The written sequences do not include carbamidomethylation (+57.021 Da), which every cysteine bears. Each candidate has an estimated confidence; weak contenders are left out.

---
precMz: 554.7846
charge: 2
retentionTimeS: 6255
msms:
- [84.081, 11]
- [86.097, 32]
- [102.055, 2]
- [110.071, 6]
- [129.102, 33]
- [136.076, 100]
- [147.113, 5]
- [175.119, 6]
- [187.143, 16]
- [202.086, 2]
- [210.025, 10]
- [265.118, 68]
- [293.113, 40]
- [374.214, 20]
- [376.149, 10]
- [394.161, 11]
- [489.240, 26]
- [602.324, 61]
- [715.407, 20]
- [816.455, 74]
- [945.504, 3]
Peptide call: YETILDQAR 50%; alternatively YETLLDQAR 50%
Neutral mass: 1107.555 Da
Annotation for the first candidate: 175.12 -> y1; 374.21 -> y3; 489.24 -> y4; 602.32 -> y5; 715.41 -> y6; 816.46 -> y7; 945.50 -> y8; 293.11 -> b2; 394.16 -> b3; 376.15 -> b3-H2O; 265.12 -> a2; 86.10 -> Imm-L/I; 102.06 -> Imm-E; 136.08 -> Imm-Y

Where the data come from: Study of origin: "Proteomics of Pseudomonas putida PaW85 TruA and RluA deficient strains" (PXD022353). The sample is from Pseudomonas putida KT2440. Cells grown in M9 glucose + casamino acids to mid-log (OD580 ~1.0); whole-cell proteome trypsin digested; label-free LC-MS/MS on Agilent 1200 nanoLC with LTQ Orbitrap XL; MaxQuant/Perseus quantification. The sample: strain: PaW85 (KT2440 isogenic); material: whole cells; genotype: rluA deletion; medium: M9 glucose + casamino acids; time: mid-log phase. Enzymatic digestion was performed using trypsin. The instrument in this experiment was LTQ Orbitrap XL.